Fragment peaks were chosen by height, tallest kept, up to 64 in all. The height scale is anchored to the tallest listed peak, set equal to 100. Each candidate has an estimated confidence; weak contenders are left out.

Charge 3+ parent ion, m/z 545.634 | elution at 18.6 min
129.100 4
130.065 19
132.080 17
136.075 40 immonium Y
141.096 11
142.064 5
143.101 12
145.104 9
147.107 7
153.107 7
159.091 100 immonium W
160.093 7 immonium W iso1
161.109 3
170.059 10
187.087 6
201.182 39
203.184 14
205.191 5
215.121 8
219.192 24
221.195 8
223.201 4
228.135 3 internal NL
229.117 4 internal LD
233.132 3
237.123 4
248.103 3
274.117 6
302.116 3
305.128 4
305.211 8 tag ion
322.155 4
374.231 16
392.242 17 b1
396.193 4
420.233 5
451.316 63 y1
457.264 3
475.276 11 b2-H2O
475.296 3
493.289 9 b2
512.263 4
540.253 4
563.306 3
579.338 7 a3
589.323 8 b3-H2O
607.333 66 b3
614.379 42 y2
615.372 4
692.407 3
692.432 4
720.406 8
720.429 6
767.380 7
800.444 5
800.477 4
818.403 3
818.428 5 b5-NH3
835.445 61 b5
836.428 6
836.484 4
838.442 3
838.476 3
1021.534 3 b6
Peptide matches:
1. [iTRAQ8plex]-STNLDWYK[iTRAQ8plex] (99%)
Elemental formula: C61[13C]14H115N17[15N]2O21
Calculated monoisotopic mass: 1633.8925 Da
Matched intensity: 57%
Measured neutral mass: 1633.880 Da

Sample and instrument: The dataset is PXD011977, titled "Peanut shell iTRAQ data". The sample is from Arachis hypogaea. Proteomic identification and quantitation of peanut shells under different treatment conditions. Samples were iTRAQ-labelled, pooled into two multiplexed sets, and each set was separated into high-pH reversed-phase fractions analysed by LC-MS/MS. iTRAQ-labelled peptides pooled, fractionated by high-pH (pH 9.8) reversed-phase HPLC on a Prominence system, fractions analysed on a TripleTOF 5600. Conditions of this sample: run type: fraction series; material: shell; extract: high-pH reversed-phase peptide fraction; itraq channels: mixed treatment conditions. For digestion, trypsin was used. The mass spectrometer used for acquisition was TripleTOF 5600.